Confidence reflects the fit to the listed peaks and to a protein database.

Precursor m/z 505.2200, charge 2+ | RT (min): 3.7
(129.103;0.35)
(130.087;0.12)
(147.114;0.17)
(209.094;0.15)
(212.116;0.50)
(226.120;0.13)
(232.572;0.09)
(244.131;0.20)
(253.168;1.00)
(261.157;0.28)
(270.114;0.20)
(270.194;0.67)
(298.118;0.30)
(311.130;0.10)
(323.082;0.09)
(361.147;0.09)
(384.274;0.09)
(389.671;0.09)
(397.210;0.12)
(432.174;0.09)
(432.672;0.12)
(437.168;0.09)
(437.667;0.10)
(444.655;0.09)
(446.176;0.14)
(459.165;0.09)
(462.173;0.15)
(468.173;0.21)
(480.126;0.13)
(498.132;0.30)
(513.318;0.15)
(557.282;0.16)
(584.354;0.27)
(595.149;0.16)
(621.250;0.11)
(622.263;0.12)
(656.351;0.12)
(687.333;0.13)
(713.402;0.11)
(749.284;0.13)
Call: KNM(ox)DENDK (low, 60%); else another sequence or form (low, 40%)
Labelled peaks: y1 +K (147.11); y1-H2O (129.10); y1-NH3 (130.09); y2-H2O (244.13); y6-H2O (749.28); b2-NH3 (226.12)

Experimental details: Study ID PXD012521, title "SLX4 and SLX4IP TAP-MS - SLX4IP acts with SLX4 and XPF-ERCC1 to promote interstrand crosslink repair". This sample is of Homo sapiens origin. Recorded for this sample: strain: HEK293T; material: cells; treatment: untreated; extract: tandem affinity purification (streptavidin and S-protein beads). Digest: trypsin. Fragmentation: HCD; instrument: Q Exactive.